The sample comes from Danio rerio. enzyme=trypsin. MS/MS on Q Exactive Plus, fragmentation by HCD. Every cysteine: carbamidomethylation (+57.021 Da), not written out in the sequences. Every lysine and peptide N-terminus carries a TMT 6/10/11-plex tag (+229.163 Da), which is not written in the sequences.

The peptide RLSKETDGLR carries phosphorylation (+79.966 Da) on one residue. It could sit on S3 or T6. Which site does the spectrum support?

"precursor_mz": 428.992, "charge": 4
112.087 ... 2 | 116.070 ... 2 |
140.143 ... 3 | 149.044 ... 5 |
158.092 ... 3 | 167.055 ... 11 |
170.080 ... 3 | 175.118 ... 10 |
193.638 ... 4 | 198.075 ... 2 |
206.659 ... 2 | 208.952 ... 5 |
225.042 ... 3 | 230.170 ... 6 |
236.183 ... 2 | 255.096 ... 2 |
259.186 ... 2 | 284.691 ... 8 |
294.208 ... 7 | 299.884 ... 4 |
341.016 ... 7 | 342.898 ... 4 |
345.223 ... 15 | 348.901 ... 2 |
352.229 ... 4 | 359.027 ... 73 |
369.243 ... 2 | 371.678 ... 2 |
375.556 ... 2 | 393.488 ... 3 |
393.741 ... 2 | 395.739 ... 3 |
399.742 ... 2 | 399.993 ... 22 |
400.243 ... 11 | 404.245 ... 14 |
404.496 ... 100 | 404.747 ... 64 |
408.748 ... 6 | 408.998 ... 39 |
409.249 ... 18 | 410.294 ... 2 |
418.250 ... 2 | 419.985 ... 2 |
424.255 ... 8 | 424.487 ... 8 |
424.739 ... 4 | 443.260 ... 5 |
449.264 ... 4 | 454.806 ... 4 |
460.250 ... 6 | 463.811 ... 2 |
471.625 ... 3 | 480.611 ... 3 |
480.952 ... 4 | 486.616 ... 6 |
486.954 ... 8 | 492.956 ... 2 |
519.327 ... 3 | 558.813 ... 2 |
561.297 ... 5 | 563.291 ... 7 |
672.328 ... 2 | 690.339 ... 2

The signal assigned to y5 at 561.297 and y6 at 690.339 is compatible with S3 and not with T6. Site = S3; peptide = RLS[Phospho]KETDGLR.

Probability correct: 99%
Ions assigned: y1 at 175.118, y3 at 345.223, y4 at 460.250, y5 at 561.297, y6 at 690.339, b1++ at 193.638, y1-NH3 at 158.092, y6-H2O at 672.328, y8-H3PO4++ at 558.813, b3-H3PO4++ at 284.691, p-H3PO4++++ at 404.496, p-H2O++++ at 424.487, immonium R-NH3 at 112.087, cleaved tag at 230.170, p-H3PO4++++ iso1 at 404.747, p-H2O++++ iso1 at 424.739